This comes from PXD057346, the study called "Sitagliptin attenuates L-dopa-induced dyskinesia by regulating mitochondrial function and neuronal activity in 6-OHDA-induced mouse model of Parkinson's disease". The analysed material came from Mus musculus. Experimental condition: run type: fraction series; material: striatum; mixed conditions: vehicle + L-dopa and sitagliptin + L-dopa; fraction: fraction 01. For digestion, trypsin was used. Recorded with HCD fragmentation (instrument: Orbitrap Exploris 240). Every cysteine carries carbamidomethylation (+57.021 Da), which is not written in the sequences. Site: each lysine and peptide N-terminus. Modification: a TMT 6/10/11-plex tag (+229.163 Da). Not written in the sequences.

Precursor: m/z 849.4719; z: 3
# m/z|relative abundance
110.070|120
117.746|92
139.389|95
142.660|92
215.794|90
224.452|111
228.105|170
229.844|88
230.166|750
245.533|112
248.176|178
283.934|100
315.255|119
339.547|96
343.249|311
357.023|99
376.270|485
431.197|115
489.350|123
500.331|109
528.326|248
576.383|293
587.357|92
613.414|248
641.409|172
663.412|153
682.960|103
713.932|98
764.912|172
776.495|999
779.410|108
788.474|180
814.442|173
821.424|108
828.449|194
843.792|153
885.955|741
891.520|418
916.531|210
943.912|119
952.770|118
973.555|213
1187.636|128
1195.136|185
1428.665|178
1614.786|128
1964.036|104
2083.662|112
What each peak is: 230.166 tag ion; 315.255 a1; 343.249 b1; 376.270 y1; 489.350 y2; 500.331 a3; 528.326 b3; 576.383 y3; 613.414 a4; 641.409 b4; 663.412 y4; 776.495 y5; 788.474 b5; 828.449 b14^2; 843.792 p-NH3^3; 885.955 b15^2; 891.520 y6; 916.531 b6; 973.555 b7
Matches:
1) LGQLFQGPGRDSAVDLSSLK	99%
Modifications: only the fixed ones
Elemental formula: C107[13C]8H190N28[15N]2O34
Calculated monoisotopic mass: 2545.4270 Da
Precursor mass error: -13.0 ppm
Matched intensity: 64%
Backbone bonds with an ion: 12 of 19
From protein: Protein bassoon (Bsn, O88737)
Position in protein: 2006-2025
Taxon: Mus musculus
Measured neutral mass: 2545.394 Da
Residues the ladder does not order: G2-Q3, P8-V14